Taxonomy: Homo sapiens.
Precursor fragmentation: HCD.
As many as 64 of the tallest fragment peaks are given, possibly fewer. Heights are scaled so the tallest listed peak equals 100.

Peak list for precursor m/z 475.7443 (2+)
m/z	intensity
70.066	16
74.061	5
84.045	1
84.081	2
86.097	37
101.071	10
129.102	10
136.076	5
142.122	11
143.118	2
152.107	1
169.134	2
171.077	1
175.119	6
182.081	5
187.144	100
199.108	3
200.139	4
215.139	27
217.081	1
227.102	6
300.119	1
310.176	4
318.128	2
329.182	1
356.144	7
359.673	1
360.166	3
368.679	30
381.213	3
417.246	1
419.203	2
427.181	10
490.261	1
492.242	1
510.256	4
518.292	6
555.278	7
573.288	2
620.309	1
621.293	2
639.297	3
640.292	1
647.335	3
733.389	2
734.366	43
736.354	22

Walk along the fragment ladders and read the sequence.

The 2+ precursor ion, m/z 475.7443, has neutral mass 949.474 Da.

y ions: C-terminus first, starting mass water plus a proton (19.018):
y1 182.081: +163.063 = Y
y2 310.176: +128.095 = K
y3 381.213: +71.037 = A
y4 510.256: +129.043 = E
y5 639.297: +129.041 = E
y6 736.354: +97.057 = P
From the final y ion to the whole peptide (MH+): 214.13 = tentatively L/I + T, order unknown

Result: [214.13]PEEAKY, incomplete where a mass is shown.

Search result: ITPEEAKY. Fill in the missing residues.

Gap 214.13 -> IT (214.132)
Whole peptide: calculated 949.476 Da, measured 949.474.

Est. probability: 0.99
Fragment matches:
* 70.07 = immonium P
* 74.06 = immonium T
* 84.05 = immonium E-H2O
* 84.08 = immonium K-NH3
* 86.10 = immonium L/I
* 136.08 = immonium Y
* 182.08 = y1
* 187.14 = a2
* 199.11 = internal TP
* 200.14 = internal AK
* 215.14 = b2
* 227.10 = internal PE
* 310.18 = y2
* 329.18 = internal EAK
* 356.14 = internal PEE
* 359.67 = y6-H2O 2+
* 360.17 = y6-NH3 2+
* 368.68 = y6 2+
* 381.21 = y3
* 419.20 = y7 2+
* 427.18 = internal PEEA
* 492.24 = y4-H2O
* 510.26 = y4
* 555.28 = internal PEEAK
* 621.29 = y5-H2O
* 639.30 = y5
* 736.35 = y6